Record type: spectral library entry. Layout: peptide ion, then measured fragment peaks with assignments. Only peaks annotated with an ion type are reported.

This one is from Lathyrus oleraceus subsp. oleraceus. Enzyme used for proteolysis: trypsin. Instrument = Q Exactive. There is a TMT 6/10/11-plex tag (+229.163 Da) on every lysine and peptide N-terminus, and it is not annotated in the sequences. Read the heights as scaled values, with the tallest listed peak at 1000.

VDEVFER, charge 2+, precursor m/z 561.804
112.0872 95 = imm(R-NH3); 120.0810 452 = imm(F); 158.0924 139 = y1-NH3; 175.1190 768 = y1; 230.1702 457 = tag ion;
245.0767 207 = int. DE; 249.1234 93 = int. FE-CO; 277.1185 110 = int. FE; 287.1351 134 = y2-NH3; 301.2433 121 = a1;
304.1608 67 = y2; 329.2384 126 = b1; 344.1452 148 = int. DEV; 434.2033 170 = y3-NH3; 444.2658 614 = b2;
545.3134 236 = a3; 550.2987 229 = y4; 573.3080 1000 = b3; 644.3821 191 = a4; 672.3764 565 = b4;
679.3408 535 = y5; 791.4502 62 = a5; 794.3682 156 = y6; 819.4445 184 = b5; 1122.5996 729 = prec
Match confidence: secure

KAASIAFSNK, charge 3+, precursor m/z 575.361
120.0807 151 = imm(F); 230.1701 625 = tag ion; 294.2177 70 = b1^2; 329.7360 115 = b2^2; 376.2756 207 = y1;
473.2925 38 = y2-NH3; 490.3194 129 = y2; 559.4342 142 = a1; 577.3506 352 = y3; 587.4299 62 = b1;
630.4708 170 = a2; 658.4656 67 = b2; 701.5065 255 = a3; 724.4199 186 = y4; 729.5011 521 = b3;
788.5397 460 = a4; 795.4565 209 = y5; 798.5231 116 = b4-H2O; 816.5351 1000 = b4; 901.6219 554 = a5;
929.6152 436 = b5; 1000.6553 503 = b6
Match confidence: secure

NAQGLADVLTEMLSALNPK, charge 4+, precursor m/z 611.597
187.0714 31 = int. AD; 203.1026 29 = int. TE-CO; 230.1701 184 = tag ion; 231.0975 106 = int. TE; 254.1500 26 = int. LSA-H2O;
261.0905 26 = int. EM; 272.1588 38 = int. LSA; 344.2127 90 = b1; 357.1760 42 = int. GLAD; 362.1377 41 = int. TEM;
376.2756 315 = y1; 415.2493 116 = b2; 473.3286 1000 = y2; 515.3149 30 = a3; 543.3085 236 = b3;
583.3038 28 = b4-NH3; 587.3713 126 = y3; 600.3303 818 = b4; 685.4201 56 = a5; 700.4576 43 = y4;
713.4135 268 = b5; 784.4498 93 = b6; 858.5224 62 = y6; 882.4524 30 = b7-NH3; 899.4783 691 = b7;
998.5491 107 = b8
Match confidence: secure

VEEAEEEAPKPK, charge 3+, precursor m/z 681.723
230.1701 1000 = tag ion; 301.2434 192 = a1; 329.2383 164 = b1; 330.1292 55 = int. EEA; 376.2751 129 = y1;
455.3177 123 = y2-H2O; 458.2811 197 = b2; 473.3286 793 = y2; 526.3547 54 = int. APK; 559.3289 57 = a3;
587.3234 233 = b3; 658.3603 205 = b4; 759.4086 81 = a5; 787.4030 319 = b5; 888.4503 74 = a6;
916.4458 282 = b6; 927.6404 519 = y4; 998.6800 292 = y5; 1017.4880 78 = a7; 1045.4893 340 = b7;
1116.5261 236 = b8; 1570.8333 130 = b10
Match confidence: secure

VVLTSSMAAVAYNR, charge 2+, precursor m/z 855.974
136.0757 90 = imm(Y); 175.1190 216 = y1; 230.1701 1000 = tag ion; 272.1353 103 = y2-NH3; 301.2435 500 = a1;
329.2383 768 = b1; 400.3123 100 = a2; 428.3069 453 = b2; 541.3907 201 = b3; 642.4393 133 = b4;
693.3674 46 = y6; 729.4709 62 = b5; 764.4047 52 = y7; 798.4929 138 = b6-H2O; 816.5046 162 = b6;
947.5450 106 = b7; 982.4794 87 = y9; 1018.5817 177 = b8; 1069.5117 105 = y10; 1089.6162 158 = b9;
1170.5575 245 = y11; 1283.6392 249 = y12; 1382.7140 317 = y13; 1710.9425 237 = prec
Match confidence: secure